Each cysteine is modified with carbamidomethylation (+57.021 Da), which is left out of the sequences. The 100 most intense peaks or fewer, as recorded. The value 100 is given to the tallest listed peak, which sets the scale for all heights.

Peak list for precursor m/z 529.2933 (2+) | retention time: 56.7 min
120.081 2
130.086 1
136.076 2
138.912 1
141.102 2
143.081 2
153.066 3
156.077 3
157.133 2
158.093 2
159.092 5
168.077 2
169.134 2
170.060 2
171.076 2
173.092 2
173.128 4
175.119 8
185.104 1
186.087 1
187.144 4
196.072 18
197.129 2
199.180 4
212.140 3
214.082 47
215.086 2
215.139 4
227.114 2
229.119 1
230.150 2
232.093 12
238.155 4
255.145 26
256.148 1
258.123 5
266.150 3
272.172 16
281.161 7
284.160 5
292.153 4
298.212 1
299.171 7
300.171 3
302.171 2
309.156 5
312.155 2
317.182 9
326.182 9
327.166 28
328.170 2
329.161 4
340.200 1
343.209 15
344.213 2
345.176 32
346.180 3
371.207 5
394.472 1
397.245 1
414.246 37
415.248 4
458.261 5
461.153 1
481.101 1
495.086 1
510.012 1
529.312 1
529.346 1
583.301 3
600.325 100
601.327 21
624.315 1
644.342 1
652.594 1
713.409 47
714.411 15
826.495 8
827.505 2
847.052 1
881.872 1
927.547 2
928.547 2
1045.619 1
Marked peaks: 175.12 (y1); 272.17 (y2); 343.21 (y3); 414.25 (y4); 600.33 (y5); 713.41 (y6); 826.50 (y7); 927.55 (y8); 232.09 (b2); 345.18 (b3); 458.26 (b4); 644.34 (b5); 158.09 (y1-NH3); 255.15 (y2-NH3); 326.18 (y3-NH3); 583.30 (y5-NH3); 292.15 (y5-NH3++); 214.08 (b2-H2O); 327.17 (b3-H2O); 317.18 (a3); 143.08 (internal AA); 187.14 (internal TL-CO); 197.13 (internal TL-H2O); 215.14 (internal TL); 258.12 (internal WA); 300.17 (internal IW); 329.16 (internal WAA); 371.21 (internal IWA); 159.09 (immonium W); 215.09 (b2-H2O M+1); 256.15 (y2-NH3 M+1); 328.17 (b3-H2O M+1); 344.21 (y3 M+1); 346.18 (b3 M+1); 415.25 (y4 M+1); 601.33 (y5 M+1); 714.41 (y6 M+1); 827.51 (y7 M+1); 928.55 (y8 M+1)
ID: (+43.01)-STLIWAAPR 99%
Elemental formula: C48H76N14O13
Theoretical neutral mass: 1056.5716 Da

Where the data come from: The sample comes from Homo sapiens. Conditions of this sample: clinical group: histologically normal; time: adult; material: monocytes; extract: basic reversed-phase peptide fractionation; method: basic reversed-phase fractionation, LTQ Orbitrap Elite; fraction: 20. Ion dissociation was performed by HCD.